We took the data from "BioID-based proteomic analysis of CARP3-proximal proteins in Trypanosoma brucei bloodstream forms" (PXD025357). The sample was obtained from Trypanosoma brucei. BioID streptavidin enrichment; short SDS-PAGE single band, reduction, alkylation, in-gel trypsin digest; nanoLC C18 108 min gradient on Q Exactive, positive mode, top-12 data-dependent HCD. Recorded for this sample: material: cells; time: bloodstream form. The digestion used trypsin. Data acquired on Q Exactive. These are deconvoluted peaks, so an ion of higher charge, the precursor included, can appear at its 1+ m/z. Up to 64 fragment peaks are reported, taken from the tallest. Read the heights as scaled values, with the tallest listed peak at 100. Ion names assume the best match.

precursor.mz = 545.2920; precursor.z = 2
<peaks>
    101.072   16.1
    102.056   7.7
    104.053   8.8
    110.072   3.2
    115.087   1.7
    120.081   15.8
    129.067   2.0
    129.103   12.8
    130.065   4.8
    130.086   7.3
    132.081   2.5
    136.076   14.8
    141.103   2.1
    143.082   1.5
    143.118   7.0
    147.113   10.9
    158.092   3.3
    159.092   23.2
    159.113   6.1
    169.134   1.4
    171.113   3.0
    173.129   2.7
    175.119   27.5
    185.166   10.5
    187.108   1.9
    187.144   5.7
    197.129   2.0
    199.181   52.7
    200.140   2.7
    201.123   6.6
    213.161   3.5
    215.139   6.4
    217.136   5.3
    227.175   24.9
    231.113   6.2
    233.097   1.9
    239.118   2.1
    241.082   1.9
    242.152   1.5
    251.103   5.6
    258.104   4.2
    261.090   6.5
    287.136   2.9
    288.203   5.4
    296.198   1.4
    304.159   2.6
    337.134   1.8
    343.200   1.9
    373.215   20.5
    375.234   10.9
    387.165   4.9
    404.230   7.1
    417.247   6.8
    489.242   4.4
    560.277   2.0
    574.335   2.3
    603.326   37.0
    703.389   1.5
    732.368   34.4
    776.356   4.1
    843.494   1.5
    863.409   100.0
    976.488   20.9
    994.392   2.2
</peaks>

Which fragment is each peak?
immonium E: 102.056
immonium M: 104.053
y1-17: 158.092
immonium W: 159.092
y1: 175.119
a2: 199.181
b2: 227.175
int. ME-28: 233.097
int. ME: 261.090
y2-17: 287.136
y2: 304.159
y3: 417.247
y4: 603.326
y5: 732.368
y6: 863.409
y7: 976.488

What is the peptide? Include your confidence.
1. LLMEWIER, 0.99

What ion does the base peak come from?
That's y6 at m/z 863.409, in other words the last 6 residues (MEWIER), charge 1+.

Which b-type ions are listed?
b2.

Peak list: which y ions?
y1, y2, y3, y4, y5, y6 and y7.

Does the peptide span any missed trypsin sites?
None were missed.